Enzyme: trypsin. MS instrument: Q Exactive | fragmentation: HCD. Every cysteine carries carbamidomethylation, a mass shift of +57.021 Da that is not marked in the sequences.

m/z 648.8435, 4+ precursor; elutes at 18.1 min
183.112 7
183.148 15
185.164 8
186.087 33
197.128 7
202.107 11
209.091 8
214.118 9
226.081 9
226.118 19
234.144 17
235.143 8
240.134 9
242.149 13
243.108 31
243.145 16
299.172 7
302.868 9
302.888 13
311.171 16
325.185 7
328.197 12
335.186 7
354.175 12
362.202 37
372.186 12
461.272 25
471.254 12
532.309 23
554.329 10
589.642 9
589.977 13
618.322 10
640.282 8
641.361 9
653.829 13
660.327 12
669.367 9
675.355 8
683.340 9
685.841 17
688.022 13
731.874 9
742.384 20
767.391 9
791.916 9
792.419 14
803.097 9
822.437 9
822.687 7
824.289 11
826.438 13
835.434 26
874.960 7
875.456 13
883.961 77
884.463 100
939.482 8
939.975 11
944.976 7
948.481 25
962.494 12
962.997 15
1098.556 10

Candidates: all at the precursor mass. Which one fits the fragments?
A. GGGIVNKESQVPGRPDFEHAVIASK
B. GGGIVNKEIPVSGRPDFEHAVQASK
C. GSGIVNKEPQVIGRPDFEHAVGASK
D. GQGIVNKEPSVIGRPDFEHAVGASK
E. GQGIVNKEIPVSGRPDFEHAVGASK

Option D. Matched b and y fragment ions: 1 for A, 3 for B, 11 for C, 20 for D and 17 for E.

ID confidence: 0.99
Fragment annotation:
m/z 234.144: y2 +SK
m/z 362.202: y4 +GA
m/z 461.272: y5 +V
m/z 532.309: y6 +A
m/z 669.367: y7 +H
m/z 335.186: y7^2+
m/z 354.175: y10^3+ +DFE
m/z 685.841: y13^2+ +GRP
m/z 742.384: y14^2+ +I
m/z 791.916: y15^2+ +V
m/z 835.434: y16^2+ +S
m/z 883.961: y17^2+ +P
m/z 589.642: y17^3+
m/z 948.481: y18^2+ +E
m/z 675.355: y19^3+ +K
m/z 803.097: y23^3+
m/z 186.087: b2 +GQ
m/z 243.108: b3 +G
m/z 826.438: b8
m/z 962.494: b18^2+
m/z 874.960: y17-18^2+
m/z 939.482: y18-18^2+
m/z 939.975: y18-17^2+
m/z 226.081: b3-17
m/z 214.118: internal-VN
m/z 243.145: internal-NK
m/z 299.172: internal-QGI
m/z 372.186: internal-NKE
m/z 471.254: internal-VNKE
m/z 589.977: y17^3+ iso1
m/z 792.419: y15^2+ iso1
m/z 875.456: y17-18^2+ iso1
m/z 884.463: y17^2+ iso1
m/z 962.997: b18^2+ iso1